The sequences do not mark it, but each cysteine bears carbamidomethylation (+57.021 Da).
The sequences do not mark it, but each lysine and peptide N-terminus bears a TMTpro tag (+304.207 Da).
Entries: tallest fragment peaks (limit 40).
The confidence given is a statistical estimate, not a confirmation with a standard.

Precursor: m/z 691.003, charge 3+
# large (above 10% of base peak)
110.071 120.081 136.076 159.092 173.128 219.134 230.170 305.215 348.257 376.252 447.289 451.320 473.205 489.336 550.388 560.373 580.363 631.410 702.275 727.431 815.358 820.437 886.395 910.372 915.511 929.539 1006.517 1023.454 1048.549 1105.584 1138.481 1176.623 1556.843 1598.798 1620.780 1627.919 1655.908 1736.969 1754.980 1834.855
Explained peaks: 110.071: imm. H | 219.134: y(2) | 305.215: whole tag | 348.257: a(1) | 376.252: b(1) | 489.336: b(2) | 702.275: y(6) | 815.358: y(7) | 820.437: b(5) | 886.395: y(8) | 915.511: b(6)-H2O | 1023.454: y(9) | 1048.549: b(7) | 1138.481: y(10) | 1620.780: b(12) | 1834.855: b(14)-H2O
Best hit: AISDELDHALNDMTSI with a sodium ion in place of a proton (+21.982 Da) (unlocalised)
Assignment confidence: 0.90
Measured neutral mass: 2069.987 Da

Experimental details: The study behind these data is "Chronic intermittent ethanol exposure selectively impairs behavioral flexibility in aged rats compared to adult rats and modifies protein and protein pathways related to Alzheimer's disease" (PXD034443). The analysed material came from Rattus norvegicus. Conditions of this sample: material: hippocampus; time: young adult (8 weeks old at start); tmt mix: ethanol gavage and water gavage rats; fraction: 15. The enzyme used for digestion was trypsin. Spectra were acquired on Q Exactive HF.